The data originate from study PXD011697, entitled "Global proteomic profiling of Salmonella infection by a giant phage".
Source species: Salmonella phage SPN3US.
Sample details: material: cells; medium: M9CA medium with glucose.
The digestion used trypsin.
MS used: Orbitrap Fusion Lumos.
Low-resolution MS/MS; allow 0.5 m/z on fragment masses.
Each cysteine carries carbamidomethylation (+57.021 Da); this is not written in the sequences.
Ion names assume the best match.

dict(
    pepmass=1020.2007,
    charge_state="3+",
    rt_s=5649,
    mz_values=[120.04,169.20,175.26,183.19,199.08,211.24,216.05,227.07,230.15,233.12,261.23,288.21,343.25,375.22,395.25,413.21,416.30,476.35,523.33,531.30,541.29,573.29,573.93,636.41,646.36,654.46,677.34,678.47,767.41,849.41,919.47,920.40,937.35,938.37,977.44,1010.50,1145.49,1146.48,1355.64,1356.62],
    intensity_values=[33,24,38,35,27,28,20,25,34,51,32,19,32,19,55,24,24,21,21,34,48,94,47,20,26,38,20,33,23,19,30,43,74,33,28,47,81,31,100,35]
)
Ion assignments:
175.26	y1 +R
416.30	y3 +LK
531.30	y4 +D
646.36	y5 +D
977.44	y8 +SED
1145.49	y10 +PA
573.29	y10++
1355.64	y12 +PL
678.47	y12++
261.23	b2 +FI
375.22	b3 +N
476.35	b4 +T
937.35	b8
919.47	b8-H2O
920.40	b8-NH3
233.12	a2
120.04	F immonium
938.37	b8 13C
1146.48	y10 13C
1356.62	y12 13C
Likeliest peptide: FINTM[Oxidation]SQVPTITQLLPLPASEDDDLKR (0.90)
Mods: oxidation on M5; Molecular formula: C134H220N34O45S; Theoretical neutral mass: 3057.5693 Da; Intensity explained: 59%; Bonds covered: 11 of 26